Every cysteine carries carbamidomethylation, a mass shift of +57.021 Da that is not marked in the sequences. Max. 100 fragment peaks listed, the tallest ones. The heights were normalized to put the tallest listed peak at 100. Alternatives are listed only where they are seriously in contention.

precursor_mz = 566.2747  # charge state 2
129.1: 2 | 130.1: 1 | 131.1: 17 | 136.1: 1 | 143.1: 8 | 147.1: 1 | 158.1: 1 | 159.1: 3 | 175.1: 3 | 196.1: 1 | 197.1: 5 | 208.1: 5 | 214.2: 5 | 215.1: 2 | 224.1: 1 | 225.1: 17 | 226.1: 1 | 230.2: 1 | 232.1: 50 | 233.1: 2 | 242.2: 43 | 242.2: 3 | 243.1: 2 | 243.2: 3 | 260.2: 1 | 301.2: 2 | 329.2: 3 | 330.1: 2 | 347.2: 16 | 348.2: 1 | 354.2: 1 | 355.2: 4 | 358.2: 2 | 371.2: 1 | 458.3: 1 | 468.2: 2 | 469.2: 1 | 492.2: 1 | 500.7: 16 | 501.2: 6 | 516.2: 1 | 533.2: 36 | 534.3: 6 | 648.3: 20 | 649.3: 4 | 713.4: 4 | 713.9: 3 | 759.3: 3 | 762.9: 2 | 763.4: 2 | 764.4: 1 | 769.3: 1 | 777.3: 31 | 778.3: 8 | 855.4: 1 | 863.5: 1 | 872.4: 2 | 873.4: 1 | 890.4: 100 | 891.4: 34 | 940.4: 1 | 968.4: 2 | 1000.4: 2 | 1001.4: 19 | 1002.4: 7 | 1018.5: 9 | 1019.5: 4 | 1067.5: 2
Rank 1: IKIQ(+0.98)EEY(+79.97)K
Confidence: 99%
Chemical formula: C48H79N10O19P
Calculated mass: 1130.5261 Da
Measured neutral mass: 1130.535 Da
Fragment assignments: 890.4 (y6), 242.2 (b2), 891.4 (y6 isotope), 777.3 (y5), 648.3 (y4), 1001.4 (y7-NH3), 225.1 (b2-NH3), 500.7 (y7-H2O^2+), 1018.5 (y7), 778.3 (y5 isotope), 1002.4 (y7-NH3 isotope), 501.2 (y3-H2O), 214.2 (a2), 355.2 (b3), 649.3 (y4 isotope), 1019.5 (y7 isotope), 759.3 (y5-H2O), 1000.4 (y7-H2O)

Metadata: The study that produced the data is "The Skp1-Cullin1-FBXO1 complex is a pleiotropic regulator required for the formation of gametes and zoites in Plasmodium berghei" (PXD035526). Sample source (organism): Plasmodium berghei anka. Expect fragment mass errors of up to 0.5 m/z.